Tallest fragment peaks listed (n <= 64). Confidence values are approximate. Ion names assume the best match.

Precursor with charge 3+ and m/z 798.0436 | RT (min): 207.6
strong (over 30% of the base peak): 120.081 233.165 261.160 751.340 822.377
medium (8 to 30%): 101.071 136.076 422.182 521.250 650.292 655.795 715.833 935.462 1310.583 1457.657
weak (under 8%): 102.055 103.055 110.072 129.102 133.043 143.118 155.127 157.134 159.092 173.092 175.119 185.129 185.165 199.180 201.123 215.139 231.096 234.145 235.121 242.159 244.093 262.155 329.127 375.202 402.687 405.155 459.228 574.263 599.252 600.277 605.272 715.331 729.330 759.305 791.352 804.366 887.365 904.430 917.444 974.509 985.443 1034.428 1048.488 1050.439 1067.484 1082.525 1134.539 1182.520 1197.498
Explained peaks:
y1+ 175.119
y3+ 422.182
y4+ 521.250
y5+ 650.292
y6+ 751.340
y7+ 822.377
y8+ 935.462
y9+ 1082.525
b2+ 261.160
b9+ 1182.520
b10+ 1310.583
b10++ 655.795
b11+ 1457.657
b11++ 729.330
y3-NH3+ 405.155
y7-H2O+ 804.366
y7-H2O++ 402.687
y8-H2O+ 917.444
y8-H2O++ 459.228
a2+ 233.165
internal LA-CO 157.134
internal AT 173.092
internal LA 185.129
internal TE 231.096
internal DQ 244.093
internal PHN(deam)FFD 759.305
imm. Q 101.071
imm. E 102.055
imm. H 110.072
imm. F 120.081
imm. C(cam) 133.043
imm. Y 136.076
Assignment: IFYPHN(deam)FFDQFLATEVC(cam)SR
Chance of being right: 98%
Modified residues: deamidation on N6 and carbamidomethylation on C17 | Molecular formula: C112H154N26O31S | Calculated mass: 2391.0994 Da | Mass error: +4.0 ppm | Bonds covered: 10 of 18 | Taxon: Homo sapiens

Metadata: The sample was obtained from Homo sapiens. Conditions of this sample: material: prostate tissue (FFPE); method: Super-SILAC spike-in, Q Exactive; extract: whole cell protein extract, FASP, SAX fractionated. Digestion protease: trypsin. Fragmentation method: HCD.